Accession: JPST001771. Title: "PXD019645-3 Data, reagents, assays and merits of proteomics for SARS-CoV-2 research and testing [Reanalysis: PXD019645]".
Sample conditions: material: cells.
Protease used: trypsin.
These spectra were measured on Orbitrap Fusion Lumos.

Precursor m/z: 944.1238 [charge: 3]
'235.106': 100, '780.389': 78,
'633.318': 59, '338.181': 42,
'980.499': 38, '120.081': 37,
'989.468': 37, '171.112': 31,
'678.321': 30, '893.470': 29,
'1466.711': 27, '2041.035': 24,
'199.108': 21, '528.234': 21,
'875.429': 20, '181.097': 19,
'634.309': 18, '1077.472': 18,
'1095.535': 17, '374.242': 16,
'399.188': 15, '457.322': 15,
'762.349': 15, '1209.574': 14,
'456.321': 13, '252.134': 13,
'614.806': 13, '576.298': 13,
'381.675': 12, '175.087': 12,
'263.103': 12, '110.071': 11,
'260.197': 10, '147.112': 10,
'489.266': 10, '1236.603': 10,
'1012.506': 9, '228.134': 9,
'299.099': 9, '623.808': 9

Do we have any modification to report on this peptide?
No, none to report.

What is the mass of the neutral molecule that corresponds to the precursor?
The value is 2829.350 Da, the product of (m/z − 1.00728) and 3.

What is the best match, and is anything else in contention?
DFPTAEEPHLNLGSLNDSLFGSDNIK
Estimated confidence: secure

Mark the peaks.
a2 at 235.106, y7 at 780.389, y6 at 633.318, y9 at 980.499, F immonium at 120.081, internal LG at 171.112, y8 at 893.470, y14 at 1466.711, y19 at 2041.035, internal PT at 199.108, internal PTAEE at 528.234, internal PT-H2O at 181.097, y10 at 1095.535, y3 at 374.242, internal PTAE at 399.188, y11 at 1209.574, y5 at 576.298, b2 at 263.103, H immonium at 110.071, y2 at 260.197, y1 at 147.112, y4 at 489.266, y19-NH3²⁺ at 1012.506, internal LN at 228.134